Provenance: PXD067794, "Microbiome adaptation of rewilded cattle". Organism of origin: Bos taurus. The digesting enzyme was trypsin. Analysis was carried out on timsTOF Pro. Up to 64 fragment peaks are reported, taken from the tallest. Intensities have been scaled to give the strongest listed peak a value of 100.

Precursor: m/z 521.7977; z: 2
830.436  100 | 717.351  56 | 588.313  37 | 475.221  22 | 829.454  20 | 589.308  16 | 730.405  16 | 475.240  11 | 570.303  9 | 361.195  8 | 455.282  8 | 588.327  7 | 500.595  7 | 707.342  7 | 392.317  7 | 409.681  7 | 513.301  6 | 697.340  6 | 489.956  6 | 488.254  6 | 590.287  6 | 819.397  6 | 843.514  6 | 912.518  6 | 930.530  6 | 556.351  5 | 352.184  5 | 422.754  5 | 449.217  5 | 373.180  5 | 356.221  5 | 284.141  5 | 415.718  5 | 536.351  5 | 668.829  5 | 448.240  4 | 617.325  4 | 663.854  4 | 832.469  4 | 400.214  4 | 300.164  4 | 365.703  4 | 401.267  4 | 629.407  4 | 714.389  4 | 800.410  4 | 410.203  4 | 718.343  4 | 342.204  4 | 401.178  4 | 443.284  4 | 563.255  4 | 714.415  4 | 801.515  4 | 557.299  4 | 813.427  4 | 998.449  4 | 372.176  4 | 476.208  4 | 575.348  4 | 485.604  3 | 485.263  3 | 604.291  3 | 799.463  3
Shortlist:
* VILEIDNAR	30%
* IVLQ[Deamidated]IDNAR	25%
More than one sequence is compatible with the scan.
Fragment matches for the first candidate:
415.718 y7++
455.282 b4+
475.221 y4+
570.303 y5-H2O+
588.313 y5+
717.351 y6+
830.436 y7+